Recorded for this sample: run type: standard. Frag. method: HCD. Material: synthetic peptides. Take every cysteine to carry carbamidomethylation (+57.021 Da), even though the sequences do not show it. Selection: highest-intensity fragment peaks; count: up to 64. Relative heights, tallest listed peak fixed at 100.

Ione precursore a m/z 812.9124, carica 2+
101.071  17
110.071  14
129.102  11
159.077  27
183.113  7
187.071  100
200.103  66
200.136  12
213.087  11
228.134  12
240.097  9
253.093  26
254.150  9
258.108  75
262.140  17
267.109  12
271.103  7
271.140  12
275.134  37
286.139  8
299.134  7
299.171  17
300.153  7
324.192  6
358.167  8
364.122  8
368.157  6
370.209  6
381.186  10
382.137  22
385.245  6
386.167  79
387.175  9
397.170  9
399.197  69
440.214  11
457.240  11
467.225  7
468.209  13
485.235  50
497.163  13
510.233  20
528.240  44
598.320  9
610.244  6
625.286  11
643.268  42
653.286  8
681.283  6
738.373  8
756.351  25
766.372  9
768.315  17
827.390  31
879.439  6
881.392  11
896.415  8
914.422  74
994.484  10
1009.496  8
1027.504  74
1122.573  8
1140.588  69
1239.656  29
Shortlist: {"DAAQVILSAIDEHDK": "99%"}
Modifications: none
Precursor mass error: -0.1 ppm
Matched intensity: 83%
Observed mass: 1623.810 Da
Fragment matches:
101.071  17 <Imm-Q>
110.071  14 <Imm-H>
129.102  11 <y(1)-H2O>
159.077  27 <a(2)>
183.113  7 <?>
187.071  100 <b(2)>
200.103  66 <AQ internal>
200.136  12 <?>
213.087  11 <?>
228.134  12 <QV internal>
240.097  9 <b(3)-H2O>
253.093  26 <HD internal>
254.150  9 <?>
258.108  75 <b(3)>
262.140  17 <y(2)>
267.109  12 <EH internal>
271.103  7 <?>
271.140  12 <AAQ internal>
275.134  37 <?>
286.139  8 <?>
299.134  7 <?>
299.171  17 <AQV internal>
300.153  7 <AID internal>
324.192  6 <?>
358.167  8 <?>
364.122  8 <DEH-H2O internal>
368.157  6 <b(4)-H2O>
370.209  6 <AAQV internal>
381.186  10 <y(3)-H2O>
382.137  22 <DEH internal>
385.245  6 <ILSA internal>
386.167  79 <b(4)>
387.175  9 <?>
397.170  9 <?>
399.197  69 <y(3)>
440.214  11 <?>
457.240  11 <a(5)>
467.225  7 <b(5)-H2O>
468.209  13 <b(5)-NH3>
485.235  50 <b(5)>
497.163  13 <DEHD internal>
510.233  20 <y(4)-H2O>
528.240  44 <y(4)>
598.320  9 <b(6)>
610.244  6 <?>
625.286  11 <?>
643.268  42 <y(5)>
653.286  8 <?>
681.283  6 <?>
738.373  8 <?>
756.351  25 <y(6)>
766.372  9 <?>
768.315  17 <?>
827.390  31 <y(7)>
879.439  6 <?>
881.392  11 <?>
896.415  8 <y(8)-H2O>
914.422  74 <y(8)>
994.484  10 <?>
1009.496  8 <y(9)-H2O>
1027.504  74 <y(9)>
1122.573  8 <y(10)-H2O>
1140.588  69 <y(10)>
1239.656  29 <y(11)>